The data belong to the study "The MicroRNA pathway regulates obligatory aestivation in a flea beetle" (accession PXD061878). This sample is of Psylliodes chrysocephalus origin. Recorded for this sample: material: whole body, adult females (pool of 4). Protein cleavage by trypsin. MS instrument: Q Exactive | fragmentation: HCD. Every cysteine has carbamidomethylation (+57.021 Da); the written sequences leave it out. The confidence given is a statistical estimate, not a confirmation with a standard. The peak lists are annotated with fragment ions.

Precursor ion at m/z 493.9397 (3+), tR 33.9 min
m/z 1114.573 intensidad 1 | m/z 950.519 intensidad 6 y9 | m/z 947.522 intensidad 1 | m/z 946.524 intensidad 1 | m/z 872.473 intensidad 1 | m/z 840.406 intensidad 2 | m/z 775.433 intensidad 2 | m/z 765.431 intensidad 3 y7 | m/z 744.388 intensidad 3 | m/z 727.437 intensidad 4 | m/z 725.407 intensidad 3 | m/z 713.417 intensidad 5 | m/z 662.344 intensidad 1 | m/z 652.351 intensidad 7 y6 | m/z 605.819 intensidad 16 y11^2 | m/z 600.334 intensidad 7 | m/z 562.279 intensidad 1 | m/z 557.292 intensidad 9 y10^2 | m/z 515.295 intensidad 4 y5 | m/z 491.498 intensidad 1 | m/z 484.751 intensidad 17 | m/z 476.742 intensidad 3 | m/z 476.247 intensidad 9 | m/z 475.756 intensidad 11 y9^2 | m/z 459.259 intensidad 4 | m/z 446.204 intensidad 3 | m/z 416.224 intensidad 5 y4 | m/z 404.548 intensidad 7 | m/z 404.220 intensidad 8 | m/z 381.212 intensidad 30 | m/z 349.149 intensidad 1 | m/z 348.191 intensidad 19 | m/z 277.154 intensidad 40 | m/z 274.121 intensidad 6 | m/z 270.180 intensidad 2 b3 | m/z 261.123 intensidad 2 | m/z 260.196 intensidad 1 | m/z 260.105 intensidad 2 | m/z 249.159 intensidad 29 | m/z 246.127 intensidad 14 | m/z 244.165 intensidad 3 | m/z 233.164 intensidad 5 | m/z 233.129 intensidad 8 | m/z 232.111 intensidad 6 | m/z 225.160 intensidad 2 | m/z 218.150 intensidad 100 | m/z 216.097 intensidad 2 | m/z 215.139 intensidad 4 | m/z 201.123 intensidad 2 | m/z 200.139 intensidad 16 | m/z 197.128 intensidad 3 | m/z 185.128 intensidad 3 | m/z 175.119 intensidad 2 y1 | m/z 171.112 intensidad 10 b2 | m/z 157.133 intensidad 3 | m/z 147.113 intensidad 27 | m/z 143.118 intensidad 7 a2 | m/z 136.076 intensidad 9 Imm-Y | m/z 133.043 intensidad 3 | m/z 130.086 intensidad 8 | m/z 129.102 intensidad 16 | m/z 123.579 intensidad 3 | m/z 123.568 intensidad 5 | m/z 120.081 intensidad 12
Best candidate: GLVPYGQIHVSGPR (confidence 0.99)
Elemental formula: C67H106N20O18 | Monoisotopic mass: 1478.7994 Da | Error: -1.4 ppm | Intensity explained: 16% | Bond coverage: 9 of 13 | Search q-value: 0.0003 | Measured neutral mass: 1478.797 Da | Stretches of unproven order: G1-L2, G6-Q7, S11-P13